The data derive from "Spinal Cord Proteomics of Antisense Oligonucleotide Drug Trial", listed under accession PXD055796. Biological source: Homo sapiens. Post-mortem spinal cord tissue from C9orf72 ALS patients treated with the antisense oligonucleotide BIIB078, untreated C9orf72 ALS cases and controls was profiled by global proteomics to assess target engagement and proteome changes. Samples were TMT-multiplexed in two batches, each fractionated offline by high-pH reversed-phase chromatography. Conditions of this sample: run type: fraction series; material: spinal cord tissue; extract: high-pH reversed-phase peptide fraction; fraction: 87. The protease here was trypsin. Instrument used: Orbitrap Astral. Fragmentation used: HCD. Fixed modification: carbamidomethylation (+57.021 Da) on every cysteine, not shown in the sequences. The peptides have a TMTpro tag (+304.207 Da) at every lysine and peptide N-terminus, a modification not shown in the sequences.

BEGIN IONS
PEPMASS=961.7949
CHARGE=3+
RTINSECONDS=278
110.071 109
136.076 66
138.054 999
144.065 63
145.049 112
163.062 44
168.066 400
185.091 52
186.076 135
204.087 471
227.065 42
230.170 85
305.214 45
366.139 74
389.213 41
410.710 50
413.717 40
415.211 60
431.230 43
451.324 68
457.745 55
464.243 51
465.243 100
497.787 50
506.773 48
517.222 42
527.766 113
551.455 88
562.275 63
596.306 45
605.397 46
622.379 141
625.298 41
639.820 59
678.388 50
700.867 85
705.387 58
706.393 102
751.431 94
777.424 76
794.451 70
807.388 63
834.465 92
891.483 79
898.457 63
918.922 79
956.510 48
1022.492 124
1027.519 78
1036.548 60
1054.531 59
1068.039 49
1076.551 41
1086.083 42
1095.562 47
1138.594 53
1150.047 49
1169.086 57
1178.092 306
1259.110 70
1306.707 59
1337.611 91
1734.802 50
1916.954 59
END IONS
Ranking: {"CIQAN(HexNAc2Hex2)YSLM(ox)ENGK with an M+1 precursor": 0.90}
Modified residues: an N-glycan of composition HexNAc2Hex2 on N5 and oxidation on M9
Chemical formula: C107[13C]14H198N22[15N]4O49S2
Monoisotopic mass: 2881.3594 Da
Matched intensity: 57%
Backbone bonds with an ion: 9 of 12
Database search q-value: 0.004
Protein match: Apolipoprotein D (APOD, P05090)
Species: Homo sapiens
Residues whose order the peaks leave open: I2-Q3, S7-L8, N11-G12
Peak annotations: 136.076 [immonium Y], 138.054 [ox HexNAc fragment], 144.065 [ox HexNAc fragment], 168.066 [ox HexNAc-2H2O], 186.076 [ox HexNAc-H2O], 204.087 [ox HexNAc], 305.214 [whole tag], 366.139 [ox HexHexNAc], 451.324 [y(1)], 465.243 [b(1)], 622.379 [y(3)], 678.388 [a(3)], 706.393 [b(3)], 751.431 [y(4)], 777.424 [b(4)], 834.465 [y(5)-CH4SO], 891.483 [b(5)], 898.457 [y(5)], 1054.531 [b(6)], 1076.551 [Y0++], 1178.092 [Y1++]